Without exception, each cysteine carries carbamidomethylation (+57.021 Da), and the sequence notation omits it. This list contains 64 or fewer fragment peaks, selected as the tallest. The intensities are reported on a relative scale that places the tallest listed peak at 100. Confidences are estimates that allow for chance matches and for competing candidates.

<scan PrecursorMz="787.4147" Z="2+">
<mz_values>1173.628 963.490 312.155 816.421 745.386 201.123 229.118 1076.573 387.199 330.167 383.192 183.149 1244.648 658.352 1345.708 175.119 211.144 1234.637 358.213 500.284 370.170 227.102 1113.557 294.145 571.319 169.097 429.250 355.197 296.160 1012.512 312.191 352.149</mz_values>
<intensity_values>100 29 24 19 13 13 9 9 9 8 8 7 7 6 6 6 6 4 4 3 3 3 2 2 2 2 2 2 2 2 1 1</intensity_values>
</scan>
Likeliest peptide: DLTAPLFASSALPDR, almost certain
Chemical formula: C70H112N18O23; Theoretical neutral mass: 1572.8148 Da; Explained intensity: 92%; Bond coverage: 12 of 14; Protein match: Protein ELYS isoform X1 (LOC113497343, A0A7E5VWF4); Taxon: Trichoplusia ni; Precursor neutral mass: 1572.815 Da
Identified fragments:
- 169.097: internal AP
- 175.119: y1
- 183.149: internal PL-CO
- 201.123: a2
- 211.144: internal PL
- 229.118: b2
- 312.155: b3-H2O
- 330.167: b3
- 358.213: internal PLF
- 370.170: y3-NH3
- 383.192: b4-H2O
- 387.199: y3
- 429.250: internal APLF
- 500.284: y4
- 571.319: y5
- 658.352: y6
- 745.386: y7
- 816.421: y8
- 963.490: y9
- 1076.573: y10
- 1173.628: y11
- 1345.708: y13

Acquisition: Organisms in this study: Spodoptera frugiperda and Trichoplusia ni. The sample: strain: High Five; material: cells; extract: tryptic peptides, high pH reversed-phase prefractionated; method: MaxQuant Andromeda peak list, HCD FTMS. Peptides were generated by digestion with trypsin. Fragments with a clear isotope pattern were recalculated as singly charged ions.